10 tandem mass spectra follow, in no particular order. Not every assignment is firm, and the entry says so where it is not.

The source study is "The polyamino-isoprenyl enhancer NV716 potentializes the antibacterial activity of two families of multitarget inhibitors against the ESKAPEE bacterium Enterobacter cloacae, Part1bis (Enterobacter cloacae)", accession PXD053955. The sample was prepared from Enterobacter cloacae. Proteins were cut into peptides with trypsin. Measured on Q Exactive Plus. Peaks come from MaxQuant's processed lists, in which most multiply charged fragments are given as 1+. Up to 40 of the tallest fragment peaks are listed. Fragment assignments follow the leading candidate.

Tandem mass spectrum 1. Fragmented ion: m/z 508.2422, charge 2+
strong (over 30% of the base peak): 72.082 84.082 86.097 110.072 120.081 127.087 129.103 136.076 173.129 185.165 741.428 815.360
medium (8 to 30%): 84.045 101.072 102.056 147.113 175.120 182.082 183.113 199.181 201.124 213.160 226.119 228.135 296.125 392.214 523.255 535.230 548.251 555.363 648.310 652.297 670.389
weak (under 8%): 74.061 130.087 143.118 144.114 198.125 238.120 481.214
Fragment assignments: [(147.113, "y_1"), (392.214, "y_4"), (523.255, "y_5"), (652.297, "y_6"), (815.360, "y_7"), (201.124, "b_2"), (129.103, "y_1-H2O"), (130.087, "y_1-NH3"), (183.113, "b_2-H2O"), (173.129, "a_2"), (74.061, "imm. T"), (84.045, "imm. E-H2O"), (84.082, "imm. K-NH3"), (86.097, "imm. L/I"), (102.056, "imm. E"), (136.076, "imm. Y")]
Interpretation: SLYEMSGTK - confident
Modified residues: none | Chemical formula: C43H70N10O16S | Share of listed intensity explained: 49% | Bond coverage: 5 of 8 | Residues whose order the peaks leave open: S1-L2, S6-T8

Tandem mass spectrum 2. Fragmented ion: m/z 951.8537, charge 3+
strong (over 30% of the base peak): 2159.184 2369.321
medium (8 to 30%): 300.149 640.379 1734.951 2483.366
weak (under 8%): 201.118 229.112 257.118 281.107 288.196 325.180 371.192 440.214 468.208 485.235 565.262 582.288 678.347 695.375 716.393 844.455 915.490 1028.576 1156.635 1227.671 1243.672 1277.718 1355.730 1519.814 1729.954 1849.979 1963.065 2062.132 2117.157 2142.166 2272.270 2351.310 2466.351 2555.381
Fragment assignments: [(640.379, "y_6"), (1734.951, "y_17"), (1849.979, "y_18"), (1963.065, "y_19"), (2062.132, "y_20"), (2159.184, "y_21"), (2272.270, "y_22"), (2369.321, "y_23"), (2483.366, "y_24"), (371.192, "b_4"), (485.235, "b_5"), (582.288, "b_6"), (695.375, "b_7"), (2142.166, "y_21-NH3"), (2351.310, "y_23-H2O"), (2466.351, "y_24-NH3"), (468.208, "b_5-NH3"), (565.262, "b_6-NH3"), (678.347, "b_7-NH3")]
Interpretation: DLAANPIPVLDGELVGALRPSDAPLSPR - probable
Modified residues: none | Chemical formula: C126H209N35O40 | Share of listed intensity explained: 81% | Bond coverage: 9 of 27 | Residues whose order the peaks leave open: D1-A4, G12-D22, A23-R28

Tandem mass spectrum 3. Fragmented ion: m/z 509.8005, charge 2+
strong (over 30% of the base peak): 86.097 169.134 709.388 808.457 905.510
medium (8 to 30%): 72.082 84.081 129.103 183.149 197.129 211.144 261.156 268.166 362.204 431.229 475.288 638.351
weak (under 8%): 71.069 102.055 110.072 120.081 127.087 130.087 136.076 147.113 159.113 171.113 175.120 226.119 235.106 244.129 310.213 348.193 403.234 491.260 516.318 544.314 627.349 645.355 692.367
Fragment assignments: [(147.113, "y_1"), (261.156, "y_2"), (362.204, "y_3"), (475.288, "y_4"), (638.351, "y_5"), (709.388, "y_6"), (808.457, "y_7"), (905.510, "y_8"), (211.144, "b_2"), (310.213, "b_3"), (544.314, "b_5"), (129.103, "y_1-H2O"), (130.087, "y_1-NH3"), (244.129, "y_2-NH3"), (692.367, "y_6-NH3"), (183.149, "a_2"), (516.318, "a_5"), (169.134, "PV-CO internal"), (171.113, "VA internal"), (197.129, "PV internal"), (235.106, "AY internal"), (268.166, "PVA internal"), (348.193, "AYL internal"), (431.229, "PVAY internal"), (72.082, "imm. V"), (84.081, "imm. K-NH3"), (86.097, "imm. L/I"), (136.076, "imm. Y")]
Interpretation: IPVAYLTNK - confident
Modified residues: none | Chemical formula: C48H79N11O13 | Share of listed intensity explained: 93% | Bond coverage: 8 of 8 | Residues whose order the peaks leave open: none

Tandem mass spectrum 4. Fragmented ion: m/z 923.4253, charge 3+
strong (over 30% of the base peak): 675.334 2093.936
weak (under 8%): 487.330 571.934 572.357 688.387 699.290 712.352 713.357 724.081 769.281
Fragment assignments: [(675.334, "y_6"), (2093.936, "b_18")]
Interpretation: EAPVPNLWHGWFSENVDDDTSPQK - possible

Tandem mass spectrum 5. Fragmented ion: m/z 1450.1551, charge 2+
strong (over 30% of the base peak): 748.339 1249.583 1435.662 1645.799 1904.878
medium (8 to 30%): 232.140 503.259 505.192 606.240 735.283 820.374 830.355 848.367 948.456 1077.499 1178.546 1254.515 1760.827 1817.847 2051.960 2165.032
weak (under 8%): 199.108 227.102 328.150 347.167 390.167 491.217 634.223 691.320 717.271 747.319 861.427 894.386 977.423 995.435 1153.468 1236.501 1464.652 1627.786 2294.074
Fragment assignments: [(232.140, "y_2"), (347.167, "y_3"), (503.259, "y_5"), (691.320, "y_7"), (748.339, "y_8"), (861.427, "y_9"), (948.456, "y_10"), (1077.499, "y_11"), (1178.546, "y_12"), (1249.583, "y_13"), (1435.662, "y_14"), (1645.799, "y_16"), (1760.827, "y_17"), (1817.847, "y_18"), (1904.878, "y_19"), (2051.960, "y_20"), (2165.032, "y_21"), (2294.074, "y_22"), (199.108, "b_2"), (328.150, "b_3"), (491.217, "b_4"), (606.240, "b_5"), (735.283, "b_6"), (848.367, "b_7"), (995.435, "b_8"), (1254.515, "b_11"), (1464.652, "b_13"), (1627.786, "y_16-H2O"), (717.271, "b_6-H2O"), (830.355, "b_7-H2O"), (977.423, "b_8-H2O"), (1236.501, "b_11-H2O"), (820.374, "a_7"), (227.102, "PE internal"), (390.167, "PEY internal"), (505.192, "PEYD internal"), (747.319, "PEYDEL internal")]
Interpretation: TPEYDELFSGDPIWATESIGGMGVDGR - confident
Modified residues: none | Chemical formula: C127H187N31O45S | Share of listed intensity explained: 97% | Bond coverage: 21 of 26 | Residues whose order the peaks leave open: T1-P2, P12-I13, G21-M22, G23-V24, G26-R27

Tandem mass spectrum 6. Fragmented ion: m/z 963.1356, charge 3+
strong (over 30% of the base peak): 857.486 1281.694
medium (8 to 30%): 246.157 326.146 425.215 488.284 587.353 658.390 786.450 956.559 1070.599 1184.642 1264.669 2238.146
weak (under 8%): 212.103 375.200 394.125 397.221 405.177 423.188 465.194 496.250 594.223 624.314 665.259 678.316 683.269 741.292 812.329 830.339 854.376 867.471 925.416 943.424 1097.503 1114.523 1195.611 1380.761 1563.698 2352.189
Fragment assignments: [(1281.694, "y_11"), (1264.669, "y_11-NH3"), (375.200, "INF internal")]
Interpretation: YGAIPINFDEDNDAAEKIIEQTAGHR - possible; or GTNEHFMYHGVFEANNPEVILNLNK - unlikely
Another sequence also explains some of the peaks.

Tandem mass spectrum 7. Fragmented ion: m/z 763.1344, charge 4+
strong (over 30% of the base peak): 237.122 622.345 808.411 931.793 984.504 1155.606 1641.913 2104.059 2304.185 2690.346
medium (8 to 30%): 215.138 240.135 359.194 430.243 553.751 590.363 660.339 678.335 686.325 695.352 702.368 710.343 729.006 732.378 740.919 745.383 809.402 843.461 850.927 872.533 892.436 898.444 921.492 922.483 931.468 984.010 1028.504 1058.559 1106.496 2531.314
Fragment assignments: [(622.345, "y_5"), (808.411, "y_7"), (921.492, "y_8"), (1058.559, "y_9"), (1155.606, "y_10"), (695.352, "y_12 2+"), (984.010, "y_18 2+"), (2104.059, "y_19"), (2304.185, "y_21"), (2531.314, "y_23"), (931.468, "y_25 3+"), (359.194, "b_4"), (240.135, "b_3-H2O"), (215.138, "LT internal"), (984.504, "y_18 2+ 13C")]
Interpretation: GSLTC[Carbamidomethyl]NLTVHGVQGHVAYPHLADNPVHR - probable
Modified residues: carbamidomethylation on C5 | Chemical formula: C132H205N43O39S | Share of listed intensity explained: 45% | Bond coverage: 12 of 27 | Residues whose order the peaks leave open: G1-L3, N6-L7, T8-V9, G11-V16, A17-Y18, A22-D23, N24-R28

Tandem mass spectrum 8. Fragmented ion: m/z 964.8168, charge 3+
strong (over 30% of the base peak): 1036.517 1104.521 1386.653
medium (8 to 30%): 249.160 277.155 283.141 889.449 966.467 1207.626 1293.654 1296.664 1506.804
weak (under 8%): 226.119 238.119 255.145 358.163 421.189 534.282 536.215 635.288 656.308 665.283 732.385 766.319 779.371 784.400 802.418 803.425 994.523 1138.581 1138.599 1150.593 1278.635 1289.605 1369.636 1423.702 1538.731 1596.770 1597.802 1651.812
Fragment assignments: [(421.189, "y_3"), (536.215, "y_4"), (635.288, "y_5"), (766.319, "y_6"), (1104.521, "y_9"), (1289.605, "y_11"), (1386.653, "y_12"), (1596.770, "y_14"), (1296.664, "b_14"), (1506.804, "b_16"), (802.418, "b_17 2+"), (1369.636, "y_12-NH3"), (238.119, "b_3-H2O"), (1150.593, "b_12-H2O"), (1207.626, "b_13-H2O"), (1278.635, "b_14-H2O"), (1293.654, "b_26-NH3 2+"), (226.119, "QP internal"), (283.141, "PGQ internal")]
Interpretation: GTPASVKPAPDFGAPIPGQPQLMVDMDR - probable
Modified residues: none | Chemical formula: C127H202N34O39S2 | Share of listed intensity explained: 64% | Bond coverage: 8 of 27 | Residues whose order the peaks leave open: G1-A14, P15-I16, G18-Q19, P20-L22, M26-R28

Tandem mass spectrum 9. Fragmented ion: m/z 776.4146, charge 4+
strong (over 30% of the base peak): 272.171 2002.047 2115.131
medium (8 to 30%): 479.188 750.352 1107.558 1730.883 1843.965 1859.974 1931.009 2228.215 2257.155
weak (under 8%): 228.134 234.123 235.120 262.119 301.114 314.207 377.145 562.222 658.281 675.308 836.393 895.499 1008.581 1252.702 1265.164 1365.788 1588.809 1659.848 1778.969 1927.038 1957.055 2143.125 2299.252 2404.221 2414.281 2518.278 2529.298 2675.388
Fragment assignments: [(272.171, "y_2"), (750.352, "y_6"), (1107.558, "y_9"), (1859.974, "y_16"), (1931.009, "y_17"), (2002.047, "y_18"), (2115.131, "y_19"), (2228.215, "y_20"), (2299.252, "y_21"), (2675.388, "y_24"), (314.207, "b_3"), (228.134, "IN internal"), (234.123, "NF-CO internal"), (235.120, "PH internal"), (262.119, "NF internal"), (301.114, "DNA internal"), (377.145, "NFD internal"), (479.188, "PHED internal")]
Interpretation: TVINFDNAIIAAGSRPIELPFIPHEDPR - probable
Modified residues: none | Chemical formula: C141H220N38O41 | Share of listed intensity explained: 71% | Bond coverage: 11 of 27 | Residues whose order the peaks leave open: T1-I3, F5-N7, G13-L19, P20-I22, P23-D26, P27-R28

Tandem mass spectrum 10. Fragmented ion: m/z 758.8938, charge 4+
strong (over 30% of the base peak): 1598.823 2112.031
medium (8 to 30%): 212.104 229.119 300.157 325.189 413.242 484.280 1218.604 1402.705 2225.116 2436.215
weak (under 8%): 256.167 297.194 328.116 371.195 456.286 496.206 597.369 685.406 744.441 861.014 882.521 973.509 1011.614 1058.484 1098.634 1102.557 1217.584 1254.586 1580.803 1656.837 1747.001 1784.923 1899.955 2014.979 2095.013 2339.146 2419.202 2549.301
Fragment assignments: [(744.441, "y_6"), (973.509, "y_8"), (1102.557, "y_9"), (1217.584, "y_10"), (1402.705, "y_12"), (1598.823, "y_14"), (1784.923, "y_16"), (1899.955, "y_17"), (2014.979, "y_18"), (2112.031, "y_19"), (2225.116, "y_20"), (2339.146, "y_21"), (2436.215, "y_22"), (1218.604, "y_22 2+"), (2549.301, "y_23"), (229.119, "b_2"), (300.157, "b_3"), (413.242, "b_4"), (484.280, "b_5"), (597.369, "b_6"), (1580.803, "y_14-H2O"), (2095.013, "y_19-NH3"), (2419.202, "y_22-NH3"), (456.286, "a_5"), (212.104, "PN internal"), (256.167, "ALA internal"), (325.189, "IPN internal"), (328.116, "PDD internal")]
Interpretation: DIALAIPNIPDDSVPVGKDENDNVEVKR - confident
Modified residues: none | Chemical formula: C130H214N36O47 | Share of listed intensity explained: 89% | Bond coverage: 17 of 27 | Residues whose order the peaks leave open: D1-I2, S13-V14, P15-V16, G17-K18, N21-D22, N23-R28